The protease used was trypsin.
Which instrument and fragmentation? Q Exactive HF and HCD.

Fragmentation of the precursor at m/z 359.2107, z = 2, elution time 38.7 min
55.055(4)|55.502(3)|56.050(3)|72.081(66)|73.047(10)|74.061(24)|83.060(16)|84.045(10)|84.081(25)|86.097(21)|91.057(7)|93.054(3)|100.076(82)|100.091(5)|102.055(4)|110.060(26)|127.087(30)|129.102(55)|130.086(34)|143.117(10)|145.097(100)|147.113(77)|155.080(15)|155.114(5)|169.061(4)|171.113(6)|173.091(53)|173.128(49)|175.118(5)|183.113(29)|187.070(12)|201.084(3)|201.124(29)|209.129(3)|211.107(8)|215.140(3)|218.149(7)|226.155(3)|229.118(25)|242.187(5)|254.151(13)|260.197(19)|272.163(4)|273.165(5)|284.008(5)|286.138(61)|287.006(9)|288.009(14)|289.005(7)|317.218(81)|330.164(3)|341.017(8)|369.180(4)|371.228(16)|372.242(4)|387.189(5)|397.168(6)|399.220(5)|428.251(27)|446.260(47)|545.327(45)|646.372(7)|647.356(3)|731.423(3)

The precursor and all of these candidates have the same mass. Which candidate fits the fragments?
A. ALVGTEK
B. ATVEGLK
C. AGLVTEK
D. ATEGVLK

Candidate B.

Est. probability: 99%
Explained peaks: y1 at 147.113, y2 at 260.197, y3 at 317.218, y4 at 446.260, y5 at 545.327, y5²⁺ at 273.165, y6 at 646.372, b2 at 173.091, b3 at 272.163, y1-H2O at 129.102, y1-NH3 at 130.086, y2-H2O at 242.187, y4-H2O at 428.251, b2-H2O at 155.080, b3-H2O at 254.151, a2 at 145.097, int. GL-CO at 143.117, int. EG-H2O at 169.061, int. GL at 171.113, int. TV-CO at 173.128, int. TV-H2O at 183.113, int. EG at 187.070, int. TV at 201.124, int. VE-H2O at 211.107, int. VE at 229.118, int. VEG at 286.138, int. TVE at 330.164, int. TVEG at 387.189, int. VEGL at 399.220, V immonium at 72.081, T immonium at 74.061, E-H2O immonium at 84.045, K-NH3 immonium at 84.081, L/I immonium at 86.097, E immonium at 102.055